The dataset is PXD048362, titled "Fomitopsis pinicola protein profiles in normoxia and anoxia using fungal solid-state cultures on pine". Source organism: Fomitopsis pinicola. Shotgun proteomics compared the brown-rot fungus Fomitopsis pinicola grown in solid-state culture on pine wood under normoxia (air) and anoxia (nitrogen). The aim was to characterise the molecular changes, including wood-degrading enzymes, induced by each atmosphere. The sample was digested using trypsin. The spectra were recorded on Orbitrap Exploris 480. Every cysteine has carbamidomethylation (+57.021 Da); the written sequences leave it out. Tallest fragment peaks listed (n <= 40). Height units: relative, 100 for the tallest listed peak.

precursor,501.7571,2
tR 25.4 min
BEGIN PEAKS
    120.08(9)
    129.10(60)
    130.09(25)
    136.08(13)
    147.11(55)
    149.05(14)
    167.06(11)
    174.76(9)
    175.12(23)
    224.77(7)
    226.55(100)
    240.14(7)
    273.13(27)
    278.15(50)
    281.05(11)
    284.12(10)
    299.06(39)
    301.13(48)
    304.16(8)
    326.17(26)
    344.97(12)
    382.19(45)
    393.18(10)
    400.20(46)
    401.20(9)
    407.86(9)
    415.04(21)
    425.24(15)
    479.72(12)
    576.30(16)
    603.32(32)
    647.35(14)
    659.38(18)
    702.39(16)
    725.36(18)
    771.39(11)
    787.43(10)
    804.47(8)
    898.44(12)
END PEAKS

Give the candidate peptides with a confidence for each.
HYVPIDMK
How sure: 99%
Close rivals: n/a

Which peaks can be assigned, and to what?
129.10  y1-H2O
130.09  y1-NH3
136.08  Imm-Y
147.11  y1
273.13  a2
278.15  y2
301.13  b2
326.17  internal PID
382.19  b3-H2O
393.18  y3
400.20  b3
425.24  internal VPID
603.32  y5
702.39  y6
725.36  b6

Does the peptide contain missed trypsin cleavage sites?
No missed sites.